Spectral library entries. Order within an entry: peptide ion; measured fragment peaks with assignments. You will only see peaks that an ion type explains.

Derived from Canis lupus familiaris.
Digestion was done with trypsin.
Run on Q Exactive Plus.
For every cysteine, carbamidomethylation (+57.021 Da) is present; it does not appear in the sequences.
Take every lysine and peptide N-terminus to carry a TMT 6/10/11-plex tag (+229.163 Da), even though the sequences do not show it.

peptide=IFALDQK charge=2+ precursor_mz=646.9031
[101.071,4] immonium Q
[120.081,10] immonium F
[230.170,100] whole tag
[315.259,22] a_1+
[343.254,25] b_1+
[376.276,28] y_1+
[487.308,6] y_2-NH3+
[490.322,18] b_2+
[504.334,31] y_2+
[561.360,14] b_3+
[601.350,28] y_3-H2O+
[619.361,10] y_3+
[674.443,6] b_4+
[732.446,7] y_4+
[789.470,20] b_5+
[803.482,9] y_5+
[950.550,18] y_6+
Estimated probability: 99%

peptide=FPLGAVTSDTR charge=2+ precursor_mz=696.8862
[112.087,3] immonium R-NH3
[120.081,22] immonium F
[158.092,6] y_1-NH3+
[175.119,19] y_1+
[230.170,100] whole tag
[242.149,4] int LGA
[259.139,5] y_2-NH3+
[268.165,4] int PLG
[276.166,77] y_2+
[339.203,6] int PLGA
[349.243,20] a_1+
[377.238,28] b_1+
[644.398,4] b_4+
[715.434,7] b_5+
[806.394,4] y_8+
[814.508,3] b_6+
[1016.536,23] y_10+
[1117.610,11] b_9+
Estimated probability: 99%

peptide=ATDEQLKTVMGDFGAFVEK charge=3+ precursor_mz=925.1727
[101.072,7] immonium Q
[120.081,45] immonium F
[230.170,100] whole tag
[301.208,15] b_1+
[376.275,47] y_1+
[505.318,24] y_2+
[517.281,28] b_3+
[604.385,10] y_3+
[622.867,12] b_7++
[673.394,18] b_8++
[722.924,16] b_9++
[751.458,13] y_4+
[774.384,11] b_5+
[788.447,6] b_10++
[874.470,18] b_12++
[879.509,8] y_6+
[919.169,8] precursor-H2O+++
[976.516,6] b_14++
[977.012,9] b_14++ 13C
[1012.034,9] b_15++
[1012.536,12] b_15++ 13C
[1026.583,16] y_7+
[1085.570,8] b_16++
[1198.627,9] y_9+
[1199.633,10] b_18++
[1329.670,10] y_10+
Estimated probability: 99%

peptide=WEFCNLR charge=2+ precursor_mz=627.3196
[102.055,9] immonium E
[112.087,10] immonium R-NH3
[120.081,50] immonium F
[133.043,28] immonium C(cam)
[158.092,15] y_1-NH3+
[159.092,8] immonium W
[175.119,63] y_1+
[230.170,100] whole tag
[271.176,7] y_2-NH3+
[288.203,7] y_2+
[385.220,9] y_3-NH3+
[388.254,10] a_1+
[416.249,15] b_1+
[517.300,6] a_2+
[545.295,36] b_2+
[562.275,5] y_4+
[692.361,20] b_3+
[709.341,19] y_5+
[824.400,6] a_4+
[838.388,16] y_6+
[852.392,13] b_4+
[966.432,17] b_5+
Estimated probability: 99%